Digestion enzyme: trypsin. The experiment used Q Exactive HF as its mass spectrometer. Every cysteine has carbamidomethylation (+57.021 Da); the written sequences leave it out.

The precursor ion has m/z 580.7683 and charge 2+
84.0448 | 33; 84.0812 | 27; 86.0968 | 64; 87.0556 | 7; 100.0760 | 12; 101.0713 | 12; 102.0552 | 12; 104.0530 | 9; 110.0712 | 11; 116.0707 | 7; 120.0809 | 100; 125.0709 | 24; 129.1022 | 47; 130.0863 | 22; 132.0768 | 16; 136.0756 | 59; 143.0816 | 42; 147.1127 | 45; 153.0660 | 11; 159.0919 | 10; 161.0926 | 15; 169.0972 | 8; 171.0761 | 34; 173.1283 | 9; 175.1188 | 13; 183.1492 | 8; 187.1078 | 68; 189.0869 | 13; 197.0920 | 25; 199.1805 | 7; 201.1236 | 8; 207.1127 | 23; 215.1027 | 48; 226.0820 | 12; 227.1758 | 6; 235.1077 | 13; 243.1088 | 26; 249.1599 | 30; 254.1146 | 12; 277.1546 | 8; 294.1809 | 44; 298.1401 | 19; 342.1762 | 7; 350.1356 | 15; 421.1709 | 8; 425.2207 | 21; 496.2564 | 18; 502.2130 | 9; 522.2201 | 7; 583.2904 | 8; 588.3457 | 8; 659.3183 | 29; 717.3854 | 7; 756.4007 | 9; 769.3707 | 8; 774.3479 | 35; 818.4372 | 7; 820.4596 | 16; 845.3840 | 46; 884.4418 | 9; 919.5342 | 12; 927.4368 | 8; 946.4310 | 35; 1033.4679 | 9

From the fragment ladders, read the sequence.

Precursor neutral mass is 1159.522 Da (m/z 580.7683, charge state 2+).

y ladder as read from the C-terminus, with water plus a proton (19.018) as the base:
y1 147.1127: +128.0949 = K
y2 294.1809: +147.0682 = F
y3 425.2207: +131.0398 = M
y4 496.2564: +71.0357 = A
y5 659.3183: +163.0619 = Y
y6 774.3479: +115.0296 = D
y7 845.3840: +71.0361 = A
y8 946.4310: +101.0470 = T
y9 1033.4679: +87.0369 = S
Step from the last y ion to MH+: 127.06 = T with the terminal +26.02

b ladder from the N-terminus, baseline proton = 1.007:
b2 215.1027: +214.0954 = maybe D + V; order not shown
b ion 502.2130: +287.1103 = maybe T + W; order not shown

Spectrum assigned to (+26.02)-TSTADYAMFK (calc. 1159.522 Da).

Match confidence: very likely, 85%
Explained peaks: 84.0812 = immonium K-NH3 | 100.0760 = a1 | 104.0530 = immonium M | 120.0809 = immonium F | 129.1022 = y1-H2O | 130.0863 = y1-NH3 | 136.0756 = immonium Y | 147.1127 = y1 | 161.0926 = ST-CO internal | 171.0761 = ST-H2O internal | 187.1078 = a2 | 189.0869 = ST internal | 197.0920 = b2-H2O | 207.1127 = YA-CO internal | 215.1027 = b2 | 235.1077 = YA internal | 277.1546 = y2-NH3 | 294.1809 = y2 | 298.1401 = b3-H2O | 350.1356 = ADY internal | 421.1709 = ADYA internal | 425.2207 = y3 | 496.2564 = y4 | 502.2130 = b5 | 659.3183 = y5 | 774.3479 = y6 | 845.3840 = y7 | 946.4310 = y8 | 1033.4679 = y9